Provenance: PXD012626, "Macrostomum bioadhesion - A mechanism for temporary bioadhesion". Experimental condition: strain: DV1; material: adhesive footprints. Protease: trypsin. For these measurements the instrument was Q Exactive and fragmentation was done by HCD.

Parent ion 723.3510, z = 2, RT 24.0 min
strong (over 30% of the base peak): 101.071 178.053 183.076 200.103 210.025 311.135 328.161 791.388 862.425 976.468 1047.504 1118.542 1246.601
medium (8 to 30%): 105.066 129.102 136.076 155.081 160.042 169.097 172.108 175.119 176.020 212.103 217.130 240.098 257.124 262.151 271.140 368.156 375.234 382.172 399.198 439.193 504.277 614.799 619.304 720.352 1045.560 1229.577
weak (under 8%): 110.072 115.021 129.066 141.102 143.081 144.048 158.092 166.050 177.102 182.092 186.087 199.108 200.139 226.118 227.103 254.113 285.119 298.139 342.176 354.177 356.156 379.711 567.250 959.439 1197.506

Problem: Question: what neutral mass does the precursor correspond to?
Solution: Neutral mass: 1444.687 Da; formula: (m/z − 1.00728) × 2.

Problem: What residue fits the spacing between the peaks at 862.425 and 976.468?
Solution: Subtraction gives 114.043, which matches the residue mass of asparagine (N) (114.043).

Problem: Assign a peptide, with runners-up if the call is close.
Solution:
1) AQQAANAATDELSR | 99%

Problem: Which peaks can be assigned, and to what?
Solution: 101.071 = imm. Q | 143.081 = int(AA) | 158.092 = y1-NH3 | 172.108 = a2 | 175.119 = y1 | 182.092 = b2-H2O | 183.076 = b2-NH3 | 186.087 = int(AN) | 200.103 = b2 | 257.124 = int(QQ) | 262.151 = y2 | 271.140 = int(QAA) | 311.135 = b3-NH3 | 328.161 = b3 | 375.234 = y3 | 382.172 = b4-NH3 | 399.198 = b4 | 504.277 = y4 | 567.250 = b6-NH3 | 614.799 = y12-H2O²⁺ | 619.304 = y5 | 720.352 = y6 | 791.388 = y7 | 862.425 = y8 | 959.439 = y9-NH3 | 976.468 = y9 | 1047.504 = y10 | 1118.542 = y11 | 1229.577 = y12-NH3 | 1246.601 = y12

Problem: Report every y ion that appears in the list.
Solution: y1, y2, y3, y4, y5, y6, y7, y8, y9, y10, y11 and y12.

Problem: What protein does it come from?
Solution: F-ATPase delta subunit (BOX15_Mlig029582g4, A0A267ERI7), residues 354 to 367 (other genes whose proteins hold it: 1).